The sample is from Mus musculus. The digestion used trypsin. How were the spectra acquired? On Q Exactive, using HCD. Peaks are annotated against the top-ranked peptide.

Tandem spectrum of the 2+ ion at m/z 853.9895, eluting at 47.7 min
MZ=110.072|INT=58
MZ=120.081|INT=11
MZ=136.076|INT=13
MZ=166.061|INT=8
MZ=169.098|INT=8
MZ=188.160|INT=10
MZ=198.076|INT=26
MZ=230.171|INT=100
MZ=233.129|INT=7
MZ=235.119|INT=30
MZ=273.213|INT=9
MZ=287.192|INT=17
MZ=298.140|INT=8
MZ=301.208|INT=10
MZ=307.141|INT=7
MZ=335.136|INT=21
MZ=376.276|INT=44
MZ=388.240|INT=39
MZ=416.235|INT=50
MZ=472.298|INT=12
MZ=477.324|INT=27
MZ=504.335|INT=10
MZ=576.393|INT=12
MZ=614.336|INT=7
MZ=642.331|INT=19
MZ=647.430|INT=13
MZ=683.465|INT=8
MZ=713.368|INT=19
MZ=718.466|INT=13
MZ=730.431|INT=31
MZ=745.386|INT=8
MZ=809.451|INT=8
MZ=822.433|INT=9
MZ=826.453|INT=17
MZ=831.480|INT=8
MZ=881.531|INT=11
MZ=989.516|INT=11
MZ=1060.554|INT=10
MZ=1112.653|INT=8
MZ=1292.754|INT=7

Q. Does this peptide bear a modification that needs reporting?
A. Yes, it carries a TMT 6/10/11-plex tag on the N-terminus and a TMT 6/10/11-plex tag on K12.

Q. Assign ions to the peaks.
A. 136.076 = Imm-Y, 230.171 = intact tag, 287.192 = b1, 298.140 = int(PEA), 376.276 = y1, 388.240 = a2, 416.235 = b2, 477.324 = y2, 576.393 = y3, 614.336 = a4, 642.331 = b4, 647.430 = y4, 713.368 = b5, 718.466 = y5, 826.453 = b6, 881.531 = y6, 989.516 = b7, 1060.554 = b8

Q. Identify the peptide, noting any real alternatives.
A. [TMT6plex]-GEPEALYAAVTK[TMT6plex]
Confidence: 99%
Also possible: n/a

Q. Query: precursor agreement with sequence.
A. m/z (calc) = 853.9901; error = -0.7 ppm.